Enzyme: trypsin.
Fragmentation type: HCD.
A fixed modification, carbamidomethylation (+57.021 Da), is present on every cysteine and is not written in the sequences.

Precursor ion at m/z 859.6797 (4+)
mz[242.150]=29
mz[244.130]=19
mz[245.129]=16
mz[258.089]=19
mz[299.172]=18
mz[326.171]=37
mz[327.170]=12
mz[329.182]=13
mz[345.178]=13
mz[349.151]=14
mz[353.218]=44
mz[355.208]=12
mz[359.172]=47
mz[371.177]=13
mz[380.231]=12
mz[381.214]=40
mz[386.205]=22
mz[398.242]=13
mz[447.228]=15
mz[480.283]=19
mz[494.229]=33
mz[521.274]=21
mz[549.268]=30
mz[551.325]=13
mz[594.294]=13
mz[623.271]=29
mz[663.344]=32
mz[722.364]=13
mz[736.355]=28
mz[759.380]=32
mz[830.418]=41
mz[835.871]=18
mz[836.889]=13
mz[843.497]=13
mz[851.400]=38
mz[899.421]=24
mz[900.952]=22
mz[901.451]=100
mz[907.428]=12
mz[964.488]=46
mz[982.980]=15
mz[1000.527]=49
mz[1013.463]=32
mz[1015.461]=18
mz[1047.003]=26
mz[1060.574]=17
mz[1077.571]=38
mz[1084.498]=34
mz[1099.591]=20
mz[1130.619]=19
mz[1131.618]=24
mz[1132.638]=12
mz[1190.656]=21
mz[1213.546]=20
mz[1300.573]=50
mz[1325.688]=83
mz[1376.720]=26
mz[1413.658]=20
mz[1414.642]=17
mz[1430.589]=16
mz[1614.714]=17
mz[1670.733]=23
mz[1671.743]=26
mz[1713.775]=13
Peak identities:
  355.208 y3 +AHK
  759.380 y6 +FQE
  830.418 y7 +A
  901.451 y8 +A
  1000.527 y9 +V
  1099.591 y10 +V
  1325.688 y12 +PE
  663.344 y12++
  242.150 b2 +QL
  299.172 b3 +G
  398.242 b4 +V
  594.294 y5-H2O
  380.231 b4-H2O
  381.214 b4-NH3
  480.283 b5-NH3
  551.325 b6-NH3
  900.952 b19-H2O++
  982.980 b20-NH3++
  1047.003 b21-H2O++
  326.171 internal PEV
Putative peptide: QLGVVAIDVAGSAHGADEQYEPEVVAAFQEAHK (0.90)
PTMs: none
Monoisotopic mass: 3434.6743 Da
Mass error: +4.5 ppm
Matched intensity: 38%
Bond coverage: 10 of 32
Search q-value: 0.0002
Residues the ladder does not order: Q1-L2, V5-E21, P22-E23, F28-E30, A31-K33
Likely co-fragmented peptide: SLQGYPFNPCLSEANYLEMESK [z=3] - b3 329.182, b4 386.205, y4 494.229, b5 549.268, y5 623.271, y6 736.355, y7 899.421, b8 907.428, y8 1013.463, y9 1084.498, y10 1213.546, y11 1300.573, y12 1413.658